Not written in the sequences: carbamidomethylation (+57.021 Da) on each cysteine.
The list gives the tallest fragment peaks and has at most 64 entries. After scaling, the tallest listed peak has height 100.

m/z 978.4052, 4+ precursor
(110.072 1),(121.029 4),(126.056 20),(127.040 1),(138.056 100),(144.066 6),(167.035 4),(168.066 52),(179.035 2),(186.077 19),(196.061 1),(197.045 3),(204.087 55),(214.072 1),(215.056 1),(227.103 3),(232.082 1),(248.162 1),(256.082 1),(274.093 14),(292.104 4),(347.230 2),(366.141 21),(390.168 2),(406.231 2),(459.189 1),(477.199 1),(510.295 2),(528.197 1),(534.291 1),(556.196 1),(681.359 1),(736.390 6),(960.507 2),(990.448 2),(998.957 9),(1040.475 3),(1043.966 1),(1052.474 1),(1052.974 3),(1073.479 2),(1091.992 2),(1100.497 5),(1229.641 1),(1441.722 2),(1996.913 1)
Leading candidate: N[Glycan:HexNAc4Hex5NeuAc1]GSHCPDKFCLFQSATK (fairly confident)
Modifications: an N-glycan of composition HexNAc4Hex5NeuAc1 on N1
Elemental formula: C158H248N30O80S2
Explained intensity: 80%
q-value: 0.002
Measured neutral mass: 3909.592 Da
Stretches of unproven order: N1-C5, P6-D7, K8-L11, S14-A15, T16-K17
Fragment assignments: 110.07 -> immonium H; 138.06 -> ox HexNAc fragment; 144.07 -> ox HexNAc fragment; 168.07 -> ox HexNAc-2H2O; 186.08 -> ox HexNAc-H2O; 204.09 -> ox HexNAc; 248.16 -> y(2)+; 274.09 -> ox NeuAc-H2O; 292.10 -> ox NeuAc; 366.14 -> ox HexHexNAc; 406.23 -> y(4)+; 528.20 -> ox Hex2HexNAc; 534.29 -> y(5)+; 556.20 -> b(5)+; 681.36 -> y(6)+; 998.96 -> Y0++; 1100.50 -> Y1++; 1229.64 -> y(10)+; 1441.72 -> y(12)+; 1996.91 -> Y0+

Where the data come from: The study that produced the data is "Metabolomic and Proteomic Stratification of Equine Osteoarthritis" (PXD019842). Species of origin: Equus caballus. Sample conditions: material: synovial fluid; extract: native (no depletion). The digestion used trypsin. Measurements were performed with Q Exactive as the instrument.